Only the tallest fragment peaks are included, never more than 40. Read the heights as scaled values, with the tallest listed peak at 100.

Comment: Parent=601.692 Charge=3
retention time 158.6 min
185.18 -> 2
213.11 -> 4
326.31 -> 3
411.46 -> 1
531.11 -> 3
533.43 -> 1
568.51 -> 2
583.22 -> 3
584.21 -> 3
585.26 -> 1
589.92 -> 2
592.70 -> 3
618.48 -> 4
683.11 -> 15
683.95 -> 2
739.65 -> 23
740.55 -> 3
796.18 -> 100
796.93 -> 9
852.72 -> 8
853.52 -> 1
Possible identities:
  VLLLEAVINTIKE(+57.02)YK | 0.35
  VLLLEAVINTIK(+57.02)EYK | 0.30
Positional isomers that this scan does not fully resolve.
Observed mass: 1802.054 Da
Fragment assignments, assuming the first: 185.18 a(2) | 213.11 b(2) | 326.31 b(3) | 531.11 y(13)^3 | 568.51 b(5) | 583.22 y(9)^2 | 618.48 y(10)^2 | 683.11 y(11)^2 | 739.65 y(12)^2 | 796.18 y(13)^2 | 852.72 y(14)^2

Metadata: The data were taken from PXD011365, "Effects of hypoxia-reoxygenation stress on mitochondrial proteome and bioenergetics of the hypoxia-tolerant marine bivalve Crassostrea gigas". The specimen is from Magallana gigas. Experimental condition: material: gill mitochondria; extract: phosphoprotein-enriched mitochondrial proteins. Digestion protease: trypsin. MS2 fragmentation method: CID. MS2 resolution: low (0.5 m/z tolerance).